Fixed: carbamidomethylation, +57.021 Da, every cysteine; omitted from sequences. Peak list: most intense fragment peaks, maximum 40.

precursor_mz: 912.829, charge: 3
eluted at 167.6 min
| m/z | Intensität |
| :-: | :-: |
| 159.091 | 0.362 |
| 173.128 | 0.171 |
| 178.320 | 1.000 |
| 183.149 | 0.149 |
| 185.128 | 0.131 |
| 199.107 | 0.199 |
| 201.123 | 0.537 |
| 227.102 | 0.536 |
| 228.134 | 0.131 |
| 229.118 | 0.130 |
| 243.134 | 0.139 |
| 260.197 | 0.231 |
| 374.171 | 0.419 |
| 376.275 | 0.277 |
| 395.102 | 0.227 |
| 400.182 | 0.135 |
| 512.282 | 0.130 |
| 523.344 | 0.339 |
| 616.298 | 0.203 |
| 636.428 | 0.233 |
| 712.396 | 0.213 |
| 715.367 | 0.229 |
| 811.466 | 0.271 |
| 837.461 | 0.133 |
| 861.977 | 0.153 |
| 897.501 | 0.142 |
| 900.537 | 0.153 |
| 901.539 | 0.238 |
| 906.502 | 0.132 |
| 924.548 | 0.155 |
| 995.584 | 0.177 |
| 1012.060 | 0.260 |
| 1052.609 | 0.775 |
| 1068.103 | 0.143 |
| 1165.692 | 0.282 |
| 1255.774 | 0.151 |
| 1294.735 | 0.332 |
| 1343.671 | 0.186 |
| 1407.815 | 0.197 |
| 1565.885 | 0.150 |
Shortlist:
1. DLPEFIEVDLSALEIGAIVHLSDLK (75%)
2. DLPEFIEVDLSALEIGAIVHLSDIK (25%)
Neutral mass: 2735.465 Da
Assigned peaks for the first candidate: 260.197 (y(2)) | 712.396 (y(6)) | 811.466 (y(7)) | 924.548 (y(8)) | 995.584 (y(9)) | 1052.609 (y(10)) | 1165.692 (y(11)) | 1294.735 (y(12)) | 1407.815 (y(13)) | 1565.885 (y(15)) | 897.501 (y(17)++) | 1068.103 (y(20)++) | 229.118 (b(2)) | 715.367 (b(6)) | 201.123 (a(2)) | 374.171 (int PEF) | 616.298 (int PEFIE)

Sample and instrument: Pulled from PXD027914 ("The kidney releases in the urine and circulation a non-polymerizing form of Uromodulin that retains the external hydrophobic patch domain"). Sample details: organism: Homo sapiens; method: Orbitrap Fusion Lumos, trypsin digest, EThcD. The proteins underwent trypsin digestion. Fragmentation = HCD.